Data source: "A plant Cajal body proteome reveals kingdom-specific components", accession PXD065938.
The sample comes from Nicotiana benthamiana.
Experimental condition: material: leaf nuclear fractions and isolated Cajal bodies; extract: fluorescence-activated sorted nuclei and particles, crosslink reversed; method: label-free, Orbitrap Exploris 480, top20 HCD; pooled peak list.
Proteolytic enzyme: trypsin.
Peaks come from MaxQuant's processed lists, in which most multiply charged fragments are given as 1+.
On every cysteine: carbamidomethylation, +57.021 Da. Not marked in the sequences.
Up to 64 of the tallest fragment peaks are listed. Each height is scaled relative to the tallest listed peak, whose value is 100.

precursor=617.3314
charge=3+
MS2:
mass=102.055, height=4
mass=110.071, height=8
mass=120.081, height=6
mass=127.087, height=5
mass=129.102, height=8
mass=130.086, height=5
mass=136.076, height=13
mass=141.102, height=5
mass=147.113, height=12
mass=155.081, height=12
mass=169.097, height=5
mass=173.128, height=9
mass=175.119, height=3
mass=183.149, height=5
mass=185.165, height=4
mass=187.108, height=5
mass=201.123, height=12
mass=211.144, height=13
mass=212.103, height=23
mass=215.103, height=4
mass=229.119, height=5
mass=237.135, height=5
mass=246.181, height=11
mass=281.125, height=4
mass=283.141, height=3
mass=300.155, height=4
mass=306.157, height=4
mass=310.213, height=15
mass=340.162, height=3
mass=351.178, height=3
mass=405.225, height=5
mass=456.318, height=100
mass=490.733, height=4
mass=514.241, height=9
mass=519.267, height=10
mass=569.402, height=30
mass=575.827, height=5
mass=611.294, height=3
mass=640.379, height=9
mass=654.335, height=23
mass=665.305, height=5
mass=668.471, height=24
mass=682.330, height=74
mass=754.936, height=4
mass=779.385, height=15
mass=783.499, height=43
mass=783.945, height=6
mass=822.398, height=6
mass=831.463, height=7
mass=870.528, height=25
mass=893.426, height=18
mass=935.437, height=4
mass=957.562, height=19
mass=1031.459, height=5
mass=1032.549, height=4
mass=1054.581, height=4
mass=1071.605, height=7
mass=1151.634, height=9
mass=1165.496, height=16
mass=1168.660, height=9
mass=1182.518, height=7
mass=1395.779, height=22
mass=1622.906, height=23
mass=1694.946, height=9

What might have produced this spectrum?
APHVNYPNSSDVIPLVK, firm

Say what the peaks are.
456.318 y4; 682.330 b6; 783.499 y7; 569.402 y5; 870.528 y8; 668.471 y6; 212.103 PN internal; 654.335 a6; 957.562 y9; 893.426 b8; 1165.496 b11-NH3; 779.385 b7; 310.213 VIP internal; 211.144 IP internal; 136.076 immonium Y; 147.113 y1; 246.181 y2; 519.267 b5; 1168.660 y11; 1151.634 y11-NH3; 514.241 HVNY internal; 110.071 immonium H; 129.102 y1-H2O; 1071.605 y10; 1182.518 b11; 405.225 b4; 187.108 DV-CO internal; 237.135 HV internal; 665.305 b6-NH3; 183.149 IP-CO internal; 130.086 y1-NH3; 575.827 y11-H2O++; 169.097 b2; 141.102 a2; 490.733 b9++; 215.103 DV internal; 306.157 b3; 1054.581 y10-NH3; 611.294 PHVNY internal; 351.178 HVN internal

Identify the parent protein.
Structural maintenance of chromosomes protein (LOC104247532, A0A1U7YCM6, Nicotiana sylvestris), residues 586 to 602; it is shared, with other genes numbering 2.

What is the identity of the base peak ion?
At m/z 456.318: y4, corresponding to the last 4 residues (PLVK), charge 1+.